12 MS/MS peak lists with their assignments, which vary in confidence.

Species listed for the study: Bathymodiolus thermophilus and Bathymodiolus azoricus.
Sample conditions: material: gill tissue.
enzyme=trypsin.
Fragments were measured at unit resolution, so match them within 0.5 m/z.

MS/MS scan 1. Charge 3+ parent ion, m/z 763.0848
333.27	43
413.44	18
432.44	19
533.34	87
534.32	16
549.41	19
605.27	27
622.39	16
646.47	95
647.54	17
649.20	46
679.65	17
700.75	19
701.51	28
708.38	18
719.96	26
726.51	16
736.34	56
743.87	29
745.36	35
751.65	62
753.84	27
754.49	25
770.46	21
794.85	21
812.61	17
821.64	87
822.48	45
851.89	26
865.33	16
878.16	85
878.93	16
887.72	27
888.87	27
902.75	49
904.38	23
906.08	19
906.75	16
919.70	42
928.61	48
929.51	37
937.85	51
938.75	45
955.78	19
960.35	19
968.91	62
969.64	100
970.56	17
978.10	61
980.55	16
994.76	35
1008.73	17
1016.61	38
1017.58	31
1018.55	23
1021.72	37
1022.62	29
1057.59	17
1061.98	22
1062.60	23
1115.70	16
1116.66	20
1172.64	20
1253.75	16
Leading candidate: VSIIATDTAGNEVEQLITVSVK
Confidence: 0.99
Elemental formula: C99H171N25O36 | Monoisotopic mass: 2286.2319 Da | Stretches of unproven order: V1-I3, D7-T8, G10-E12, Q15-L16, V21-K22
Fragment annotation: {"333.27": "y3 +SVK", "432.44": "y4 +V", "533.34": "y5 +T", "646.47": "y6 +I", "1016.61": "y9 +EQL", "1115.70": "y10 +V", "708.38": "y13++ +GNE", "743.87": "y14++ +A", "851.89": "y16++ +DT", "902.75": "y17++ +T", "937.85": "y18++ +A", "994.76": "y19++ +I", "413.44": "b4", "1172.64": "b12", "700.75": "b14++ +VE", "821.64": "b16++ +QL", "878.16": "b17++ +I", "928.61": "b18++ +T", "978.10": "b19++ +V", "1021.72": "b20++ +S", "812.61": "b16-H2O++", "919.70": "b18-H2O++", "534.32": "y5 M+1", "647.54": "y6 M+1", "1017.58": "y9 M+1"}

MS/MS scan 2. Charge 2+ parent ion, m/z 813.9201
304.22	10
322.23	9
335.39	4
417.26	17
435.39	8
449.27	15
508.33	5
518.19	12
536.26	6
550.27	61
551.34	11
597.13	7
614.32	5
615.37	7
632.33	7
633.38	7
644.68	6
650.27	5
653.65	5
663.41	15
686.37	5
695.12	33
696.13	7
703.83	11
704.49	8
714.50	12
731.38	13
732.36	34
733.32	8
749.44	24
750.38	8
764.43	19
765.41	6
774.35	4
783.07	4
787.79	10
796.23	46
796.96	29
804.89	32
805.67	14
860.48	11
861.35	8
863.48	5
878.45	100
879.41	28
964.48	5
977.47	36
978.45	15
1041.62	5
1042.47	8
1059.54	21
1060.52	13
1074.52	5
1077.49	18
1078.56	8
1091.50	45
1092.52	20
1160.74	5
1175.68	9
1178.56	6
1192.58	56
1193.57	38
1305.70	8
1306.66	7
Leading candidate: GYTITNVNTITNTSK
Confidence: 0.99
Elemental formula: C69H115N19O26 | Monoisotopic mass: 1625.8261 Da | Stretches of unproven order: G1-Y2, N12-K15
Fragment annotation: {"449.27": "y4", "550.27": "y5 +T", "663.41": "y6 +I", "764.43": "y7 +T", "878.45": "y8 +N", "977.47": "y9 +V", "1091.50": "y10 +N", "1192.58": "y11 +T", "1305.70": "y12 +I", "703.83": "y13++ +T", "322.23": "b3 +GYT", "536.26": "b5 +IT", "650.27": "b6 +N", "749.44": "b7 +V", "863.48": "b8 +N", "964.48": "b9 +T", "1077.49": "b10 +I", "1178.56": "b11 +T", "860.48": "y8-H2O", "1074.52": "y10-NH3", "304.22": "b3-H2O", "417.26": "b4-H2O", "518.19": "b5-H2O", "632.33": "b6-H2O", "731.38": "b7-H2O", "732.36": "b7-NH3", "1059.54": "b10-H2O", "508.33": "a5", "804.89": "p-H2O++", "551.34": "y5 M+1", "733.32": "b7-NH3 M+1", "750.38": "b7 M+1", "765.41": "y7 M+1", "879.41": "y8 M+1", "978.45": "y9 M+1", "1078.56": "b10 M+1", "1092.52": "y10 M+1", "1193.57": "y11 M+1", "1306.66": "y12 M+1"}

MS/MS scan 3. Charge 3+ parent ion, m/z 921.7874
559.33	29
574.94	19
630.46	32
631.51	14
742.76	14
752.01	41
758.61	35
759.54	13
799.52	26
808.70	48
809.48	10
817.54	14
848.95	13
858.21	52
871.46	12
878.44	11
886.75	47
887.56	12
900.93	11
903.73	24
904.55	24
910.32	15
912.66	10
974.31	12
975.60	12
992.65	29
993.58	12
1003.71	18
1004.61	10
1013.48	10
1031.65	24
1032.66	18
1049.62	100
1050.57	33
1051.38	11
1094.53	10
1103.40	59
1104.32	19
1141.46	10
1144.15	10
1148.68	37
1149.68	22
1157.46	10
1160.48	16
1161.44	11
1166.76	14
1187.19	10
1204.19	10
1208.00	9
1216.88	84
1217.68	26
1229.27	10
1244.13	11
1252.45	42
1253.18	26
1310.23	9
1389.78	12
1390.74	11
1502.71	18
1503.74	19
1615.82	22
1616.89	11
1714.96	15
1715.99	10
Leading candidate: SVSSAGDVNGDGLDDLIVGAYQANLANK
Confidence: 0.90
Elemental formula: C116H187N33O45 | Monoisotopic mass: 2762.3359 Da | Stretches of unproven order: S1-A5, G6-N9, G10-D15, A20-Y21, N24-L25, N27-K28
Fragment annotation: {"559.33": "y5", "630.46": "y6 +A", "758.61": "y7 +Q", "992.65": "y9 +AY", "1049.62": "y10 +G", "1148.68": "y11 +V", "574.94": "y11++", "974.31": "y19++", "1166.76": "y23++", "817.54": "b9", "1389.78": "b15", "1502.71": "b16 +L", "752.01": "b16++", "1615.82": "b17 +I", "808.70": "b17++", "1714.96": "b18 +V", "858.21": "b18++", "886.75": "b19++ +G", "1003.71": "b21++ +AY", "1103.40": "b23++ +QA", "1216.88": "b25++ +NL", "1252.45": "b26++ +A", "904.55": "y8-NH3", "975.60": "y9-NH3", "848.95": "b18-H2O++", "799.52": "b17-H2O++ or b9-H2O", "631.51": "y6 M+1", "759.54": "y7 M+1", "993.58": "y9 M+1", "1050.57": "y10 M+1", "1149.68": "y11 M+1", "1390.74": "b15 M+1", "1503.74": "b16 M+1", "1616.89": "b17 M+1", "1715.99": "b18 M+1"}

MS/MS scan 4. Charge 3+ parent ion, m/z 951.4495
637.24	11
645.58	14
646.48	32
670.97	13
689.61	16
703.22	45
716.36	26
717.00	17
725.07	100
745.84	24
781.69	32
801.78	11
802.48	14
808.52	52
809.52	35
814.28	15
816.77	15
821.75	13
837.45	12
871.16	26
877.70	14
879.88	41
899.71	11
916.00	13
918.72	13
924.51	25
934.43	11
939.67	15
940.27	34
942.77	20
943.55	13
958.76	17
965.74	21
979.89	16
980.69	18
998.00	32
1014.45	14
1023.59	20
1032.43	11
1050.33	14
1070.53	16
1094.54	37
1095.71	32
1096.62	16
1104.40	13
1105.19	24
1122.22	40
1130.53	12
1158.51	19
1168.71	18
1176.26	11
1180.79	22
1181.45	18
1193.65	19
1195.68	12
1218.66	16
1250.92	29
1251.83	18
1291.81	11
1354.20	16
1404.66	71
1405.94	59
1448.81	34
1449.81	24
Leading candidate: LM[Oxidation]DM[Oxidation]AHQEGMDLPTGVNTAYLNSIAK
Confidence: 0.50
Runners-up: LMDM[Oxidation]AHQEGM[Oxidation]DLPTGVNTAYLNSIAK - 0.20; LM[Oxidation]DMAHQEGM[Oxidation]DLPTGVNTAYLNSIAK - 0.20
The doubt is over which residue is modified.
Fragment annotation under the best match: {"645.58": "y6", "808.52": "y7 +Y", "980.69": "y9 +TA", "1094.54": "y10 +N", "1193.65": "y11 +V", "1250.92": "y12 +G", "1448.81": "y14 +PT", "725.07": "y14++", "781.69": "y15++ +L", "646.48": "b11++", "1404.66": "b12 +L", "801.78": "b14++ +PT", "879.88": "b16++ +GV", "1104.40": "b20++", "1158.51": "b10-H2O", "809.52": "y7 M+1", "1095.71": "y10 M+1", "1251.83": "y12 M+1", "1449.81": "y14 M+1"}

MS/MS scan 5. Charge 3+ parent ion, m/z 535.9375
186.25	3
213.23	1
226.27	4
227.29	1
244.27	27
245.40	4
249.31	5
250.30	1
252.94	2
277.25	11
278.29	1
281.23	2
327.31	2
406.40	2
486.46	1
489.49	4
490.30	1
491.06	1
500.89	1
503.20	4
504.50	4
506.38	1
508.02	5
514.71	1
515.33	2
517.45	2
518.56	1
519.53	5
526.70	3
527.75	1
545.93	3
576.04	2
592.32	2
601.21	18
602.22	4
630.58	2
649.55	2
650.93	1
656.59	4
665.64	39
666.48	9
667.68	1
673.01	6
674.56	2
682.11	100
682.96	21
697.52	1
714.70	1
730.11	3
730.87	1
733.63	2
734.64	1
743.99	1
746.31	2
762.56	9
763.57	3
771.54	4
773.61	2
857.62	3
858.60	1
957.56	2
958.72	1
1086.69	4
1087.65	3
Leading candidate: FEEWGLPLM[Oxidation]KDPK
Confidence: 0.99
Elemental formula: C75H112N16O21S | Monoisotopic mass: 1604.7909 Da | Stretches of unproven order: G5-L6, P7-D11, P12-K13
Fragment annotation: {"244.27": "y2 +PK", "508.02": "y9++", "601.21": "y10++ +W", "665.64": "y11++ +E", "730.11": "y12++ +E", "277.25": "b2 +FE", "406.40": "b3 +E", "762.56": "b6 +WGL", "682.11": "b11++", "226.27": "y2-H2O", "656.59": "y11-H2O++", "673.01": "b11-H2O++", "249.31": "a2", "763.57": "b6 M+1"}

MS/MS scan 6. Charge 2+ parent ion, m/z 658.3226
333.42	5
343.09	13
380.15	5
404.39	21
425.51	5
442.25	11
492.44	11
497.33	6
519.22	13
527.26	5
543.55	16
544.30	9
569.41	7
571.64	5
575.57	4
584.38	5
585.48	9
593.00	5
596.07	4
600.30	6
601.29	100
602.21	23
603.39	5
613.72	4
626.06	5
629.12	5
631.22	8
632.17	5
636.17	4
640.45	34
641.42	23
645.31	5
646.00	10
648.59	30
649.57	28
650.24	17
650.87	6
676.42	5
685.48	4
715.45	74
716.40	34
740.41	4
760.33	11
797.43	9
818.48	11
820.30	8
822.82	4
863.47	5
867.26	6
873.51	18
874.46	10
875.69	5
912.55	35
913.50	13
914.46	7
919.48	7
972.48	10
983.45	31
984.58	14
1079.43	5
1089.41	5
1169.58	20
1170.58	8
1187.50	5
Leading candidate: RQNSDPVDAWK
Confidence: 0.99
Elemental formula: C56H86N18O19 | Monoisotopic mass: 1314.6317 Da | Stretches of unproven order: R1-D5, P6-V7
Fragment annotation: {"404.39": "y3 +AWK", "519.22": "y4 +D", "715.45": "y6 +PV", "601.29": "b5", "797.43": "b7 +PV", "912.55": "b8 +D", "983.45": "b9 +A", "492.44": "b9++", "1169.58": "b10 +W", "585.48": "b10++", "600.30": "y5-H2O", "584.38": "b5-NH3", "602.21": "b5 M+1", "716.40": "y6 M+1", "913.50": "b8 M+1", "984.58": "b9 M+1", "1170.58": "b10 M+1"}

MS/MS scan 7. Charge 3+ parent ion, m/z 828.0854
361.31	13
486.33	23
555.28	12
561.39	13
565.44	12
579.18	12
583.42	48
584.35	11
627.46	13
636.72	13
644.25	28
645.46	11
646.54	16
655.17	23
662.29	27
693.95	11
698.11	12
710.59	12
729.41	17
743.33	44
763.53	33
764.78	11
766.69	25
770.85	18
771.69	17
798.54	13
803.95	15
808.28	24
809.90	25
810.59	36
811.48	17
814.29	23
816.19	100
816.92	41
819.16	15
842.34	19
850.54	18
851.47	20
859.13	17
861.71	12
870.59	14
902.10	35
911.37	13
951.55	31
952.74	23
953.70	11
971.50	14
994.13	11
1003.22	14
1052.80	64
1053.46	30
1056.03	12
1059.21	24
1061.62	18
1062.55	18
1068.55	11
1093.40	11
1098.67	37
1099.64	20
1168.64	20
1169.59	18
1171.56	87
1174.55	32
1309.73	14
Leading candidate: NM[Oxidation]SPVVVDTTNPLFTSTTTVDVK
Confidence: 0.90
Elemental formula: C107H176N26O39S | Monoisotopic mass: 2481.2309 Da | Stretches of unproven order: N1-V6, D8-N11, P12-L13, T19-V20, D21-V22
Fragment annotation: {"361.31": "y3 +DVK", "561.39": "y5 +TV", "662.29": "y6 +T", "763.53": "y7 +T", "850.54": "y8 +S", "951.55": "y9 +T", "1098.67": "y10 +F", "655.17": "y12++ +PL", "870.59": "y16++", "644.25": "b6", "743.33": "b7 +V", "1174.55": "b11", "766.69": "b14++ +PLF", "816.92": "b15++ +T", "1061.62": "b20++", "1168.64": "b22++ +DV", "851.47": "b16-H2O++", "902.10": "b17-H2O++", "1003.22": "b19-H2O++", "1052.80": "b20-H2O++", "627.46": "b12-H2O++ or b6-NH3", "952.74": "y9 M+1", "1099.64": "y10 M+1"}

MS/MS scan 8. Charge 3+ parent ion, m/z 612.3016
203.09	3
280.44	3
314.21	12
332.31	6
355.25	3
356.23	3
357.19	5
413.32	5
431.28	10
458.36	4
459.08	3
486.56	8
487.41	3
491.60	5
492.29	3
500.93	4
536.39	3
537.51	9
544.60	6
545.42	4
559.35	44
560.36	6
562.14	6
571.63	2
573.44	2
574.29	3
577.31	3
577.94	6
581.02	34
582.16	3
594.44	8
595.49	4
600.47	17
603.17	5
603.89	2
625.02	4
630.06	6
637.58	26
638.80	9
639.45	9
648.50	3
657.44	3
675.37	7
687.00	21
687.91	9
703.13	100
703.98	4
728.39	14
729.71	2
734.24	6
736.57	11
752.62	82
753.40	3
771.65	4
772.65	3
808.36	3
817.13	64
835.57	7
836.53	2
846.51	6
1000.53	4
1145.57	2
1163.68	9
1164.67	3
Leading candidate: DSEVMLSTHYLPSEVK
Confidence: 0.99
Elemental formula: C80H127N19O28S | Monoisotopic mass: 1833.8819 Da | Stretches of unproven order: D1-S2, P12-K16
Fragment annotation: {"559.35": "y5", "835.57": "y7 +YL", "486.56": "y8++ +H", "537.51": "y9++ +T", "581.02": "y10++ +S", "637.58": "y11++ +L", "703.13": "y12++ +M", "752.62": "y13++ +V", "817.13": "y14++ +E", "203.09": "b2 +DS", "332.31": "b3 +E", "431.28": "b4 +V", "675.37": "b6 +ML", "1000.53": "b9 +STH", "500.93": "b9++", "1163.68": "b10 +Y", "314.21": "b3-H2O", "413.32": "b4-H2O", "657.44": "b6-H2O", "1145.57": "b10-H2O", "560.36": "y5 M+1", "836.53": "y7 M+1", "1164.67": "b10 M+1"}

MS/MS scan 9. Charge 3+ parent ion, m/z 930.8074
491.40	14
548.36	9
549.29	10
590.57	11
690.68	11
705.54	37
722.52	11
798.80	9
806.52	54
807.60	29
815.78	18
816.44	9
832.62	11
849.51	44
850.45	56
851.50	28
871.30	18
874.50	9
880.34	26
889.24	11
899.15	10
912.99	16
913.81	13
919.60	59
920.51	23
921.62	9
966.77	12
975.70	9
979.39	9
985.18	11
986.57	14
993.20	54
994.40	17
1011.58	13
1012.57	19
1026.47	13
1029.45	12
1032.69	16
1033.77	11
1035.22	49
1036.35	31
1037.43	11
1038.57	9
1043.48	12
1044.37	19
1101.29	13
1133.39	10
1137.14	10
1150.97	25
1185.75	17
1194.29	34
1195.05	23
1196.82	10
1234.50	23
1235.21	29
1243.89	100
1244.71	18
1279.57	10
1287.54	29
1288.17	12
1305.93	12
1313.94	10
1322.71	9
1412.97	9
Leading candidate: KTYTDIQSTNNLSEYLLTDVSVSAK
Confidence: 0.99
Elemental formula: C121H196N30O45 | Monoisotopic mass: 2789.3971 Da | Stretches of unproven order: K1-I6, S8-L12, S13-E14, A24-K25
Fragment annotation: {"491.40": "y5", "590.57": "y6 +V", "705.54": "y7 +D", "806.52": "y8 +T", "919.60": "y9 +L", "1032.69": "y10 +L", "1035.22": "y19++", "722.52": "b6", "850.45": "b7 +Q", "690.68": "b12++", "798.80": "b14++ +SE", "880.34": "b15++ +Y", "993.20": "b17++ +LL", "1043.48": "b18++ +T", "1101.29": "b19++ +D", "1150.97": "b20++ +V", "1194.29": "b21++ +S", "1243.89": "b22++ +V", "1287.54": "b23++ +S", "1322.71": "b24++ or y24-H2O++", "807.60": "y8 M+1", "851.50": "b7 M+1", "920.51": "y9 M+1", "1033.77": "y10 M+1"}

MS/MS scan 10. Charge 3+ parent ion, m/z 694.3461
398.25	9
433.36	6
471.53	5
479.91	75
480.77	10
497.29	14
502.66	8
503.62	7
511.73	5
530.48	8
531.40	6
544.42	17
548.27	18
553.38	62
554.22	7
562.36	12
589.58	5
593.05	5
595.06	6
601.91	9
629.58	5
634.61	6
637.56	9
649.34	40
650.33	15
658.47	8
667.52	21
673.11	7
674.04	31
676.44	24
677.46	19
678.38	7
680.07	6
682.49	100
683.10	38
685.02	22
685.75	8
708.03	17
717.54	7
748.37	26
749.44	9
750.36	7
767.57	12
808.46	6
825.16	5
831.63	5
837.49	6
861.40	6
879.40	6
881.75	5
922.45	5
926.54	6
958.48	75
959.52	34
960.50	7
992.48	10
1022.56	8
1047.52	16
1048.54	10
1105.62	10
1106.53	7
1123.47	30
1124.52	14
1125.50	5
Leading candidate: DNVGHDAVLTTPIVTDNGSR
Confidence: 0.99
Elemental formula: C86H141N27O33 | Monoisotopic mass: 2080.0185 Da | Stretches of unproven order: D1-N2, V3-V8, L9-T10, N17-R20
Fragment annotation: {"433.36": "y4", "548.27": "y5 +D", "649.34": "y6 +T", "748.37": "y7 +V", "861.40": "y8 +I", "958.48": "y9 +P", "479.91": "y9++", "530.48": "y10++ +T", "637.56": "y12++ +LT", "926.54": "y18++", "808.46": "b8", "1022.56": "b10 +LT", "511.73": "b10++", "1123.47": "b11 +T", "562.36": "b11++", "667.52": "b13++ +PI", "767.57": "b15++ +VT", "825.16": "b16++ +D", "553.38": "b11-H2O++", "601.91": "b12-H2O++", "708.03": "b14-H2O++", "650.33": "y6 M+1", "749.44": "y7 M+1", "959.52": "y9 M+1", "1124.52": "b11 M+1"}

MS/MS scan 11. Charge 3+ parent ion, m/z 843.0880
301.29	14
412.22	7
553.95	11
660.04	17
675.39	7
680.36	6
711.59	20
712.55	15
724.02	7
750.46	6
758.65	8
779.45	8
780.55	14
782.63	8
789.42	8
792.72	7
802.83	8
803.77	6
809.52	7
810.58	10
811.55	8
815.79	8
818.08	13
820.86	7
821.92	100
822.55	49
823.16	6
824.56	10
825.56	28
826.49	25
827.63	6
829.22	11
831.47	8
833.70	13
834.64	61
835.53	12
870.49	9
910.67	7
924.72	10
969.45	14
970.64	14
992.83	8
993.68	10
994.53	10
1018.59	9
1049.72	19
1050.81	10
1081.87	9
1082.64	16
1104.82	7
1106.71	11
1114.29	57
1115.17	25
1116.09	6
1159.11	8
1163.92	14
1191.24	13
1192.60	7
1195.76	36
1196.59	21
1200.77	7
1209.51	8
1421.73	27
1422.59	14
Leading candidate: HYEITLIVHPDQSSQVGTM[Oxidation]LDK
Confidence: 0.99
Elemental formula: C110H175N29O37S | Monoisotopic mass: 2526.2424 Da | Stretches of unproven order: I4-I7, P10-D11, S14-Q15, G17-D21
Fragment annotation: {"680.36": "y6", "779.45": "y7 +V", "994.53": "y9 +SQ", "1209.51": "y11 +QS", "1421.73": "y13 +PD", "711.59": "y13++", "1049.72": "y19++", "1114.29": "y20++ +E", "1195.76": "y21++ +Y", "301.29": "b2 +HY", "870.49": "b7", "969.45": "b8 +V", "1106.71": "b9 +H", "553.95": "b9++", "660.04": "b11++ +PD", "724.02": "b12++ +Q", "924.72": "b16++", "1191.24": "b21++", "1192.60": "y11-NH3", "412.22": "b3-H2O", "758.65": "b13-H2O++", "1422.59": "y13 M+1"}

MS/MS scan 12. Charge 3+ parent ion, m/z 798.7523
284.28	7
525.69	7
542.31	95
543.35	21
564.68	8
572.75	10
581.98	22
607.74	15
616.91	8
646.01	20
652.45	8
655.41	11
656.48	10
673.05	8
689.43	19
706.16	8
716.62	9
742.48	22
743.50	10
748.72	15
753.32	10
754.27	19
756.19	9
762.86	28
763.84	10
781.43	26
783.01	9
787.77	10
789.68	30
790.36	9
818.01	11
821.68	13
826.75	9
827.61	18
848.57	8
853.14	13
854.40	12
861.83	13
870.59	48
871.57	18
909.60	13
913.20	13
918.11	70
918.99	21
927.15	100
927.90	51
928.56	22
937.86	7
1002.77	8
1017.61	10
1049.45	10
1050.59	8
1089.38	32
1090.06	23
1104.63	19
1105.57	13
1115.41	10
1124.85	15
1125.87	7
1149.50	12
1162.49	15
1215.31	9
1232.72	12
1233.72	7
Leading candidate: GISEHQTPQAIQSFQSIPQVAK
Confidence: 0.99
Elemental formula: C105H168N30O34 | Monoisotopic mass: 2393.2339 Da | Stretches of unproven order: G1-Q6, P8-A10, P18-V20
Fragment annotation: {"542.31": "y5", "655.41": "y6 +I", "742.48": "y7 +S", "1017.61": "y9 +FQ", "1104.63": "y10 +S", "1232.72": "y11 +Q", "616.91": "y11++", "821.68": "y15++", "652.45": "b6", "753.32": "b7 +T", "1049.45": "b10 +PQA", "525.69": "b10++", "581.98": "b11++ +I", "646.01": "b12++ +Q", "689.43": "b13++ +S", "762.86": "b14++ +F", "927.15": "b17++ +QSI", "1089.38": "b20++ +PQV", "1124.85": "b21++ +A", "818.01": "b15-H2O++", "918.11": "b17-H2O++", "870.59": "y8 or b16++", "543.35": "y5 M+1", "743.50": "y7 M+1", "1105.57": "y10 M+1", "1233.72": "y11 M+1"}